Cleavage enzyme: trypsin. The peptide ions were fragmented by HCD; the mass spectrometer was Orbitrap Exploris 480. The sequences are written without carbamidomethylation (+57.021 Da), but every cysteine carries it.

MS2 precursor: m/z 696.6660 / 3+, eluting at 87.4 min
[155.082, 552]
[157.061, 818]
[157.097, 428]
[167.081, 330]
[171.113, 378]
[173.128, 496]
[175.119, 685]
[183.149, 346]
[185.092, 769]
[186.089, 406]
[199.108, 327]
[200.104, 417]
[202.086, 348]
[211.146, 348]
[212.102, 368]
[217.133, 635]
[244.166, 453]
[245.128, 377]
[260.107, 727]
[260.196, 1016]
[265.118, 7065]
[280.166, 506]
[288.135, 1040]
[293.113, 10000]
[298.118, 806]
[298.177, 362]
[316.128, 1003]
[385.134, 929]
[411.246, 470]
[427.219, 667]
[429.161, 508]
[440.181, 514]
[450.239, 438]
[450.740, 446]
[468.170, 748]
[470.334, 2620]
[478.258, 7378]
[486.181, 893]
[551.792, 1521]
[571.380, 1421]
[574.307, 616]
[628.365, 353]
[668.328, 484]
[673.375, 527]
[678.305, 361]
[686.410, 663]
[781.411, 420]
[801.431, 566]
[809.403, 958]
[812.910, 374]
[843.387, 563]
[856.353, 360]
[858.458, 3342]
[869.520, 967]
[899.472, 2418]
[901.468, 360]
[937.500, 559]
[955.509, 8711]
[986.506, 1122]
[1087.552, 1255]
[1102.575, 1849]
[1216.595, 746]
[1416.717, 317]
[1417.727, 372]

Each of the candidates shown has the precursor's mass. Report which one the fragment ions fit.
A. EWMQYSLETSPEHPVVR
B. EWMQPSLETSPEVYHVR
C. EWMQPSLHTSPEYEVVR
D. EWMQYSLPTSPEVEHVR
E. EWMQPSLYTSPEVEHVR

B
For the b and y ions, the match counts are 2 for A, 11 for B, 4 for C, 3 for D and 5 for E.

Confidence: very strong, 99%
Peaks accounted for: 175.119 y1 | 288.135 a2 | 298.118 b2-H2O | 316.128 b2 | 411.246 y3 | 429.161 b3-H2O | 450.239 y7++ | 450.740 y7++ isotope | 574.307 y4 | 673.375 y5 | 899.472 y7 | 986.506 y8 | 1087.552 y9 | 1216.595 y10 | 1416.717 y12 | 1417.727 y12 isotope